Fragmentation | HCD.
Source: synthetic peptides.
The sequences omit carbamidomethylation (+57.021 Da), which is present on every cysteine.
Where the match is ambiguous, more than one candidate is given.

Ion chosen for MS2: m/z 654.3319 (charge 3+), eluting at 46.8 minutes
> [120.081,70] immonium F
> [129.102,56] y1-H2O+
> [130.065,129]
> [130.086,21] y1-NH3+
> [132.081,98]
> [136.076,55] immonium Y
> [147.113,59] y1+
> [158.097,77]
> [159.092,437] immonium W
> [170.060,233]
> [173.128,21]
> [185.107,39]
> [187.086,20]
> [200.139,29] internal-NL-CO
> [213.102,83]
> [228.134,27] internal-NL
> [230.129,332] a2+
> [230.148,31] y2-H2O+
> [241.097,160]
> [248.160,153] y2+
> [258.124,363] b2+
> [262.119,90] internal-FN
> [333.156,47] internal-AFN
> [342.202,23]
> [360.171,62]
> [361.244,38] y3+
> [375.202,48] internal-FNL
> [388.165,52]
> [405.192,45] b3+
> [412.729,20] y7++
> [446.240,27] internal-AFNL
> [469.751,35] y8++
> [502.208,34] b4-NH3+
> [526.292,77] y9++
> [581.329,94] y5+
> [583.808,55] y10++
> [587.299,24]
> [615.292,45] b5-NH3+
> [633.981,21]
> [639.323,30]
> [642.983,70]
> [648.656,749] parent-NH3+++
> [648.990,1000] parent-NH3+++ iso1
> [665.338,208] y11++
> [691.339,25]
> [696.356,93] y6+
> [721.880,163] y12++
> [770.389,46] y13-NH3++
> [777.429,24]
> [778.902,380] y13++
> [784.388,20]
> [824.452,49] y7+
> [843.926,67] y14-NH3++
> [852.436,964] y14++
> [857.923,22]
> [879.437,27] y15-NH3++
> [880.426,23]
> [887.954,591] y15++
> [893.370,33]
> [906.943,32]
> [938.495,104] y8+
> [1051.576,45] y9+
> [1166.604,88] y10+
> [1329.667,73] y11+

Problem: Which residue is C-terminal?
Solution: Lysine [K].

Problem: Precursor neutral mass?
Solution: Computed: 1959.974 Da. Method: (m/z − 1.00728) × 3.

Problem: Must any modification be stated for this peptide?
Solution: Modifications to report: none.

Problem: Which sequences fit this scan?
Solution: WAFNLYDINKDGYITK
Assignment confidence: 99%

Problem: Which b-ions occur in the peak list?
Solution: b2 and b3.

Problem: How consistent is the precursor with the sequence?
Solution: m/z (calc) = 654.3316; error = +0.4 ppm.

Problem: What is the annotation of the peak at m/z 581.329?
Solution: Ion y5+ is the peak at m/z 581.329: the last 5 residues (GYITK), charge 1+.

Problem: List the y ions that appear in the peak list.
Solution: y1, y2, y3, y5, y6, y7, y8, y9, y10, y11, y12, y13, y14 and y15.